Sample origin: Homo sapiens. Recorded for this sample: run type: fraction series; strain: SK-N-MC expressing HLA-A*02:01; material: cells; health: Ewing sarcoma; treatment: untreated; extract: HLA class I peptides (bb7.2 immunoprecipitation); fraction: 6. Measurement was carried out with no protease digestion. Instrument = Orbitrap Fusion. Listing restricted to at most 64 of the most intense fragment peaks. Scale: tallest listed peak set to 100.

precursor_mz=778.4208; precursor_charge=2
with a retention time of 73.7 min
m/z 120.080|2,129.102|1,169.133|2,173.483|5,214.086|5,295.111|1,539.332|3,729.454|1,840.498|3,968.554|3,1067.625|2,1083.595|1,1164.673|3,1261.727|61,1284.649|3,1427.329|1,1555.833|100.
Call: FM(+15.99)PPVQTSIPGLRP 99%
Modified residues: oxidation on M2
Monoisotopic mass: 1554.8228 Da
Precursor mass error: +2.7 ppm
Intensity explained: 90%
Bonds covered: 6 of 13
Source protein: Zinc finger E-box-binding homeobox 2 (ZEB2, O60315)
Order not shown by the fragments: F1-M2, T7-I9, P10-P14
Interpreted peaks:
p 1555.833
y12 1261.727
y11 1164.673
y9 968.554
y8 840.498
y5 539.332
y10 1067.625
F immonium 120.080
b2 295.111